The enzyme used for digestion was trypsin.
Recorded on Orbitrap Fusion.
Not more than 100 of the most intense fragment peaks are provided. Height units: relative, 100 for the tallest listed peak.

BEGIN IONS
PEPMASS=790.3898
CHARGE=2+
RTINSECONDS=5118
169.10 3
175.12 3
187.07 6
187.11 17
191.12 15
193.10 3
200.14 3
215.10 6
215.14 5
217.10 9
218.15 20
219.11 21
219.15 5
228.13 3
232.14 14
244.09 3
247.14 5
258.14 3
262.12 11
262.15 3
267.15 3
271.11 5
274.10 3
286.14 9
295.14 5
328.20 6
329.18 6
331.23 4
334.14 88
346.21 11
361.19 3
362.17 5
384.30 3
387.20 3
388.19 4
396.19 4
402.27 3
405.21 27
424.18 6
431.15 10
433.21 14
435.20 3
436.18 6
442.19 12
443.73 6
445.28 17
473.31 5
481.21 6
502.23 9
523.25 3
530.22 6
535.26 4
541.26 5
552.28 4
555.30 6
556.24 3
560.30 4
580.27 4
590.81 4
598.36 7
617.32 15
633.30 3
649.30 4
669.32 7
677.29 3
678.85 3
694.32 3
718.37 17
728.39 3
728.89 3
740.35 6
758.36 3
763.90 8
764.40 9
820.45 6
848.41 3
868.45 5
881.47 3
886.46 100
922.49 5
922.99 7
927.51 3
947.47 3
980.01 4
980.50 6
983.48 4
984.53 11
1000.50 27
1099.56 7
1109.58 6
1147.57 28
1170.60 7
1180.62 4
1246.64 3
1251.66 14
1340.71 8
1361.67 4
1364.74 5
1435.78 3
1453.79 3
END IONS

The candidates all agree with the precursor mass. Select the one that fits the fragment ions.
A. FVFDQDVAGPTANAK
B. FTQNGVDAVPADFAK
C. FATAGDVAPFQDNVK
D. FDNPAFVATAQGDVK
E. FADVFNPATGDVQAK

The answer is E. Matched b and y ions stand at 2 for A, 1 for B, 2 for C, 2 for D and 17 for E.

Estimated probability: 99%
Fragment annotation: 169.10 (internal PA), 187.07 (internal AD), 187.11 (internal DV-CO), 191.12 (a2), 200.14 (y2-H2O), 215.10 (internal DV), 218.15 (y2), 219.11 (b2), 219.15 (internal VF-CO), 228.13 (internal VQ), 247.14 (internal VF), 262.12 (internal FN), 274.10 (internal TGD), 286.14 (internal ADV), 328.20 (y3-H2O), 329.18 (y3-NH3), 334.14 (b3), 346.21 (y3), 361.19 (internal VFN), 362.17 (internal DVF), 405.21 (a4), 433.21 (b4), 442.19 (internal PATGD), 443.73 (y9^2+), 445.28 (y4), 541.26 (internal PATGDV), 552.28 (a5), 560.30 (y5), 580.27 (b5), 617.32 (y6), 677.29 (b6-NH3), 694.32 (b6), 718.37 (y7), 868.45 (y9-H2O), 886.46 (y9), 983.48 (y10-NH3), 1000.50 (y10), 1147.57 (y11), 1246.64 (y12), 1361.67 (y13)